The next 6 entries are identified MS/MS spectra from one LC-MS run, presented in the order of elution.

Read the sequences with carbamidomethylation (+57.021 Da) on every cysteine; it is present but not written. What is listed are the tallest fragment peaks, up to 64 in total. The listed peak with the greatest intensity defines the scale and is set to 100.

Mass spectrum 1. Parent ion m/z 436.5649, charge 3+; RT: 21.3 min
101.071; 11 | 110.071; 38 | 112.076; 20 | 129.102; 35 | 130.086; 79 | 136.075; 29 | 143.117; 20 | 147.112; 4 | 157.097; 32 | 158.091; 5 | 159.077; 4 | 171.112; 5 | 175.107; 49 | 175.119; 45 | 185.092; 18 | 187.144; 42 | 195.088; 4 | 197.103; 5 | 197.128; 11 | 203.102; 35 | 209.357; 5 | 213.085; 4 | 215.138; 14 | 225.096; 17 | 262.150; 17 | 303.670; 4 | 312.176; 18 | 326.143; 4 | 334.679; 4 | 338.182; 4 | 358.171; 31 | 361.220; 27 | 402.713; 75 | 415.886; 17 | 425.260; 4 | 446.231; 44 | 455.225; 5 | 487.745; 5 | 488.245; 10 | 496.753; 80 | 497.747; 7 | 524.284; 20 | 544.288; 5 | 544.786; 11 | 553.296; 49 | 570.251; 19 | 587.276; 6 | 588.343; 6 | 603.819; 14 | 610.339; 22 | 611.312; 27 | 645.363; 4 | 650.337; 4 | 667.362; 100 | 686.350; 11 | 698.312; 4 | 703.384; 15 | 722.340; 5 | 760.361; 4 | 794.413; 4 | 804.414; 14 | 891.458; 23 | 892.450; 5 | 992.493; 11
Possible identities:
1) TTITSHGGQIHR (0.99)
Mods: none | Measured neutral mass: 1306.673 Da | Order not shown by the fragments: G8-Q9
Peak assignments:
| m/z | ion |
|---|---|
| 101.071 | imm. Q |
| 110.071 | imm. H |
| 158.091 | y1-NH3 |
| 175.107 | a2 |
| 175.119 | y1 |
| 185.092 | b2-H2O |
| 187.144 | internal-TI-CO |
| 195.088 | internal-HG |
| 197.103 | internal-SH-CO |
| 197.128 | internal-TI-H2O |
| 203.102 | b2 |
| 215.138 | internal-TI |
| 225.096 | internal-SH |
| 312.176 | y2 |
| 326.143 | internal-TSH |
| 402.713 | y7²⁺ |
| 425.260 | y3 |
| 446.231 | y8²⁺ |
| 487.745 | y9-H2O²⁺ |
| 488.245 | y9-NH3²⁺ |
| 496.753 | y9²⁺ |
| 544.288 | y10-H2O²⁺ |
| 544.786 | y10-NH3²⁺ |
| 553.296 | y10²⁺ |
| 603.819 | y11²⁺ |
| 610.339 | y5 |
| 650.337 | y6-NH3 |
| 667.362 | y6 |
| 804.414 | y7 |
| 891.458 | y8 |
| 992.493 | y9 |

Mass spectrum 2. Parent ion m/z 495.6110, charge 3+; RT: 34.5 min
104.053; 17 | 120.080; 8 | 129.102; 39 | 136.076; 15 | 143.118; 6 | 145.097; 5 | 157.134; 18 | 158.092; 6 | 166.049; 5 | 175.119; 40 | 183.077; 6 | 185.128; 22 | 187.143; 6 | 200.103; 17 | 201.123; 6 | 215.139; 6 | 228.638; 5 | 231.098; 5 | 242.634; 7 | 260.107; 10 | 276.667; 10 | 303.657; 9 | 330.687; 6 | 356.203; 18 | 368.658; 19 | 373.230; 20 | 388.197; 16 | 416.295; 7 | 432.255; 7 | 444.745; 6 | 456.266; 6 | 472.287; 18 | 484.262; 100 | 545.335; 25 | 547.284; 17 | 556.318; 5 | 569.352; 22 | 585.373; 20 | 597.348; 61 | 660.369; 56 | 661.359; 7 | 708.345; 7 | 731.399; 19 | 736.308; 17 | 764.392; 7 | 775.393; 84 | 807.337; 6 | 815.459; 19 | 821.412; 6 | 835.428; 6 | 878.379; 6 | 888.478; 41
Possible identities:
1) RAQQIIDDELKR (0.99)
Mods: none | Measured neutral mass: 1483.811 Da | Order not shown by the fragments: R1-Q3, L10-K11
Peak assignments:
| m/z | ion |
|---|---|
| 158.092 | y1-NH3 |
| 175.119 | y1 |
| 200.103 | internal-AQ |
| 242.634 | b4²⁺ |
| 330.687 | y5²⁺ |
| 356.203 | b3 |
| 388.197 | y6²⁺ |
| 416.295 | y3 |
| 444.745 | y7²⁺ |
| 456.266 | a4 |
| 484.262 | b4 |
| 545.335 | y4 |
| 556.318 | y9-H2O²⁺ |
| 569.352 | a5 |
| 597.348 | b5 |
| 660.369 | y5 |
| 775.393 | y6 |
| 888.478 | y7 |

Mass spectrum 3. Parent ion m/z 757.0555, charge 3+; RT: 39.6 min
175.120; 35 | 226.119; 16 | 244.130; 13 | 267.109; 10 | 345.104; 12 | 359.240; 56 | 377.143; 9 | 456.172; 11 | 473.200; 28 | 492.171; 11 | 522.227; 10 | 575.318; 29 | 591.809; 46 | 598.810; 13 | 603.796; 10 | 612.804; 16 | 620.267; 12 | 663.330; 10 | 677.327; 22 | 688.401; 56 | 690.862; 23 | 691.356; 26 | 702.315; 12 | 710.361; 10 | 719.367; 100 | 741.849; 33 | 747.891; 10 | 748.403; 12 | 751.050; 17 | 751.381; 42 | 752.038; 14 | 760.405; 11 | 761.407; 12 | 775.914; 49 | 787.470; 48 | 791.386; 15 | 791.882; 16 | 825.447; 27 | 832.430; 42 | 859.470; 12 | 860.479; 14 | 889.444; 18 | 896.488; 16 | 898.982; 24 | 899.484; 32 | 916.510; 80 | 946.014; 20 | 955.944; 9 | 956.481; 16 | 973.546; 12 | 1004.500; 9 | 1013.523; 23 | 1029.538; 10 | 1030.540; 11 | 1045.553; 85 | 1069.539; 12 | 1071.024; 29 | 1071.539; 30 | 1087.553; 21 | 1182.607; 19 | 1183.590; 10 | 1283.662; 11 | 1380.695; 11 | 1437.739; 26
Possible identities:
1) KDNDFVIGPTHEEVITDIAR (0.99)
Mods: none | Measured neutral mass: 2268.145 Da | Order not shown by the fragments: T16-D17, I18-A19
Peak assignments:
| m/z | ion |
|---|---|
| 175.120 | y1 |
| 226.119 | b2-H2O |
| 244.130 | b2 |
| 267.109 | internal-HE |
| 345.104 | internal-DND |
| 359.240 | y3 |
| 377.143 | internal-NDF |
| 456.172 | b4-NH3 |
| 473.200 | b4 |
| 492.171 | internal-DNDF |
| 575.318 | y5 |
| 591.809 | y10²⁺ |
| 603.796 | b11-H2O²⁺ |
| 612.804 | b11²⁺ |
| 620.267 | b5 |
| 677.327 | b12²⁺ |
| 688.401 | y6 |
| 690.862 | y12²⁺ |
| 702.315 | b6-NH3 |
| 710.361 | y13-H2O²⁺ |
| 719.367 | y13²⁺ |
| 741.849 | b13²⁺ |
| 751.050 | p-H2O³⁺ |
| 751.381 | p-NH3³⁺ |
| 775.914 | y14²⁺ |
| 787.470 | y7 |
| 791.386 | b14²⁺ |
| 791.882 | b14²⁺ iso1 |
| 825.447 | y15²⁺ |
| 832.430 | b7 |
| 889.444 | b8 |
| 898.982 | y16²⁺ |
| 899.484 | y8-NH3 |
| 916.510 | y8 |
| 956.481 | y17²⁺ |
| 1004.500 | y18-H2O²⁺ |
| 1013.523 | y18²⁺ |
| 1045.553 | y9 |
| 1069.539 | b10-H2O |
| 1071.024 | y19²⁺ |
| 1087.553 | b10 |
| 1182.607 | y10 |
| 1283.662 | y11 |
| 1380.695 | y12 |
| 1437.739 | y13 |

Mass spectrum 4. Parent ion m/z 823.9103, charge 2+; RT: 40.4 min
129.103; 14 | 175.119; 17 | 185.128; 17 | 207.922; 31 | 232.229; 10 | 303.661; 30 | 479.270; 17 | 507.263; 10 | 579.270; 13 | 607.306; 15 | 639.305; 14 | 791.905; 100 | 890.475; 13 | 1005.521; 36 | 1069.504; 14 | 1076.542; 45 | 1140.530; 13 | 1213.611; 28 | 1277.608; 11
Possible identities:
1) LAGQHADYLVWAM[+15.9949]R (0.90)
Mods: oxidation on M13 | Measured neutral mass: 1645.806 Da | Order not shown by the fragments: L1-A2, G3-Q4, D7-V10, W11-M13
Peak assignments:
| m/z | ion |
|---|---|
| 175.119 | y1 |
| 185.128 | b2 |
| 479.270 | a5 |
| 507.263 | b5 |
| 579.270 | y4 |
| 607.306 | y10-CH4SO²⁺ |
| 639.305 | y10²⁺ |
| 791.905 | p-CH4SO²⁺ |
| 1069.504 | y8 |
| 1076.542 | y9-CH4SO |
| 1140.530 | y9 |
| 1213.611 | y10-CH4SO |
| 1277.608 | y10 |

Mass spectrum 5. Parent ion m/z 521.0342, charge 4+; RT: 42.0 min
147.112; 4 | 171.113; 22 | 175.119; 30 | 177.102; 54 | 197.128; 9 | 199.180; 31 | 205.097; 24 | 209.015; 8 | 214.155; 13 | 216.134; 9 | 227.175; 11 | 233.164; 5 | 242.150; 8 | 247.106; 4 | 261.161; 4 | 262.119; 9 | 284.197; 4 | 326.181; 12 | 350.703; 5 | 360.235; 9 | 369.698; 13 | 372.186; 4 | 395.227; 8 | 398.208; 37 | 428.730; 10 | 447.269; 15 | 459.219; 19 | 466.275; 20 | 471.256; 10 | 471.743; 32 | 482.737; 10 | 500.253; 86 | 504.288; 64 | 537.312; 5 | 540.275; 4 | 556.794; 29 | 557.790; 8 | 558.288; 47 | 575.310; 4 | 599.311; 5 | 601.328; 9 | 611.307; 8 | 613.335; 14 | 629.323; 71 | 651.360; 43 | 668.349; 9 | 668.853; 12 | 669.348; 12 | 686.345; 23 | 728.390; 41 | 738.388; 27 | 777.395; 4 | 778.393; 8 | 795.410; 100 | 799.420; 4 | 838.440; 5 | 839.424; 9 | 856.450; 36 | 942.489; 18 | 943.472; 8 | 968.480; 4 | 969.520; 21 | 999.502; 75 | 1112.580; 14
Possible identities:
1) AVSKGDAVQLIGFGSFGSGKR (0.99)
Mods: none | Measured neutral mass: 2080.108 Da | Order not shown by the fragments: A1-V2, S3-D6, G19-K20
Peak assignments:
| m/z | ion |
|---|---|
| 171.113 | b2 |
| 175.119 | y1 |
| 177.102 | internal-GF-CO |
| 199.180 | internal-LI-CO |
| 205.097 | internal-GF |
| 214.155 | internal-QL-CO |
| 216.134 | internal-SK |
| 227.175 | internal-LI |
| 242.150 | internal-QL |
| 262.119 | internal-GFG |
| 284.197 | internal-LIG |
| 326.181 | y6²⁺ |
| 360.235 | y3 |
| 369.698 | y7²⁺ |
| 372.186 | internal-KGDA |
| 398.208 | y8²⁺ |
| 428.730 | b9²⁺ |
| 447.269 | y4 |
| 471.743 | y9²⁺ |
| 500.253 | y10²⁺ |
| 504.288 | y5 |
| 540.275 | b6-H2O |
| 556.794 | y11²⁺ |
| 558.288 | b6 |
| 601.328 | a7 |
| 613.335 | y12²⁺ |
| 629.323 | b7 |
| 651.360 | y6 |
| 668.853 | y13-NH3²⁺ |
| 728.390 | b8 |
| 738.388 | y7 |
| 777.395 | y8-H2O |
| 795.410 | y8 |
| 838.440 | b9-H2O |
| 839.424 | b9-NH3 |
| 856.450 | b9 |
| 999.502 | y10 |
| 1112.580 | y11 |

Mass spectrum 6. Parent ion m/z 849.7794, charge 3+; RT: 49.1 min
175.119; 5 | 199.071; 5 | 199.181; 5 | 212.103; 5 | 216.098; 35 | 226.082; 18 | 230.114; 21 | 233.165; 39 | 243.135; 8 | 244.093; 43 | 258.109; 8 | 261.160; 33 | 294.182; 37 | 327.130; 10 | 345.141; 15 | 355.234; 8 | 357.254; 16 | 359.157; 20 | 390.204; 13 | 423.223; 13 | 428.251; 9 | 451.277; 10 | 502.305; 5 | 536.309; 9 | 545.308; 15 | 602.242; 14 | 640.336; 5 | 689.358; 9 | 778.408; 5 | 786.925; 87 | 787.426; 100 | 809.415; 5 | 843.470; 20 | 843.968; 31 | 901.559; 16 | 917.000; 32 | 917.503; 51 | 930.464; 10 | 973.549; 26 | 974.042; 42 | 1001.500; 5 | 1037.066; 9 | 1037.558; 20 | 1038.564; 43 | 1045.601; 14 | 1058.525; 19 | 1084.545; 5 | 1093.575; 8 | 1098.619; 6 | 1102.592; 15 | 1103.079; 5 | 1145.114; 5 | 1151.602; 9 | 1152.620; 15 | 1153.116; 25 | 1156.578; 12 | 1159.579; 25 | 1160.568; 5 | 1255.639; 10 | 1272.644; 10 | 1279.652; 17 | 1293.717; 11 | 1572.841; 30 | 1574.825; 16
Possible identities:
1) NETQEIFIPVGDRLGNEVIEFK (0.90)
Mods: none | Measured neutral mass: 2546.316 Da | Order not shown by the fragments: N1-E2, Q4-E5, P9-V18, F21-K22
Peak assignments:
| m/z | ion |
|---|---|
| 216.098 | a2 |
| 226.082 | b2-H2O |
| 244.093 | b2 |
| 294.182 | y2 |
| 327.130 | b3-H2O |
| 345.141 | b3 |
| 359.157 | internal-ETQ |
| 390.204 | internal-EIF |
| 423.223 | y3 |
| 536.309 | y4 |
| 602.242 | b5 |
| 778.408 | y14-NH3²⁺ |
| 786.925 | y14²⁺ |
| 787.426 | y14²⁺ iso1 |
| 843.470 | y15²⁺ |
| 843.968 | y15²⁺ iso1 |
| 917.000 | y16²⁺ |
| 917.503 | y16²⁺ iso1 |
| 973.549 | y17²⁺ |
| 974.042 | y17²⁺ iso1 |
| 1093.575 | y19-NH3²⁺ |
| 1152.620 | y20²⁺ |
| 1153.116 | y20²⁺ iso1 |
| 1572.841 | y14 |

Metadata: Sample from Burkholderia sp. H5.7(2011). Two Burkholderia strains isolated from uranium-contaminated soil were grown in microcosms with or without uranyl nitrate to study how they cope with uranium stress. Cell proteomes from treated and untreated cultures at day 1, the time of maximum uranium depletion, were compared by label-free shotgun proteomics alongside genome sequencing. Digestion: trypsin. Note that the instrument was Q Exactive.